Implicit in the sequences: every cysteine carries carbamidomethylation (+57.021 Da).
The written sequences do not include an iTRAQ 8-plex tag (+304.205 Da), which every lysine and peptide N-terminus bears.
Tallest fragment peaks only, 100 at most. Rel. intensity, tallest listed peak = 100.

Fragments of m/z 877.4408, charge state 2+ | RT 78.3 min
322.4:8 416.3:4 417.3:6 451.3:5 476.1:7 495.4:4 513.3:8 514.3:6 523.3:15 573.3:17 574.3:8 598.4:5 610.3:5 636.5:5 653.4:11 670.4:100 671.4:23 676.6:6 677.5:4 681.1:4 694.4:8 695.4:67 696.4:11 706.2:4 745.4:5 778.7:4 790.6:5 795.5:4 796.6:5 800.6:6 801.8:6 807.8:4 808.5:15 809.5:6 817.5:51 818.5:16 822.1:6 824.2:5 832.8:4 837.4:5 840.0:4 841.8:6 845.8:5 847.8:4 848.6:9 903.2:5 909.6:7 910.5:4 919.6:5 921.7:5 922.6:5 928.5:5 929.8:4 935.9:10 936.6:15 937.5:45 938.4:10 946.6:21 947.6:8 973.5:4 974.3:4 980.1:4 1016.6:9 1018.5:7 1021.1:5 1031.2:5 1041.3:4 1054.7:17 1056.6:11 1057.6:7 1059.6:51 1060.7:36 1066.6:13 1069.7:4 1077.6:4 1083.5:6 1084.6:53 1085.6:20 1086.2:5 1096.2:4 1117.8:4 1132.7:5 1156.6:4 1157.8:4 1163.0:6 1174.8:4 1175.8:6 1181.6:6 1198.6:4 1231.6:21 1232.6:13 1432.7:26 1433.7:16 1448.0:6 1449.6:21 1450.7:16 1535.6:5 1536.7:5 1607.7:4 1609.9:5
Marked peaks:
* 495.4 = a1
* 523.3 = b1
* 573.3 = y5
* 574.3 = y5 iso1
* 653.4 = y6-NH3
* 670.4 = y6
* 671.4 = y6 iso1
* 695.4 = b3
* 696.4 = b3 iso1
* 808.5 = b4
* 809.5 = b4 iso1
* 817.5 = y7
* 818.5 = y7 iso1
* 909.6 = a5
* 919.6 = b5-H2O
* 928.5 = y8-H2O
* 937.5 = b5
* 938.4 = b5 iso1
* 946.6 = y8
* 947.6 = y8 iso1
* 1056.6 = a6
* 1059.6 = y9
* 1060.7 = y9 iso1
* 1066.6 = b6-H2O
* 1084.6 = b6
* 1085.6 = b6 iso1
* 1156.6 = y10-H2O
* 1174.8 = y10
* 1181.6 = b7
* 1231.6 = y11
* 1232.6 = y11 iso1
Peptide candidates: {"W[Dioxidation]GDIEFPPPFGR": 0.90}
Modified residues: dioxidation on W1 | Monoisotopic mass: 1752.8778 Da | Intensity explained: 61% | Bond coverage: 7 of 11 | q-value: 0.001 | Order not fixed by the main ion series: P8-R12

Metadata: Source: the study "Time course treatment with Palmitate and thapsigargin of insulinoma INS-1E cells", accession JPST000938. Taxonomy: Rattus rattus. Experimental condition: material: INS-1E insulinoma cells; strain: INS-1E. Proteins were cut into peptides with trypsin. MS/MS on LTQ Orbitrap Velos, fragmentation by CID. Expect fragment mass errors of up to 0.5 m/z.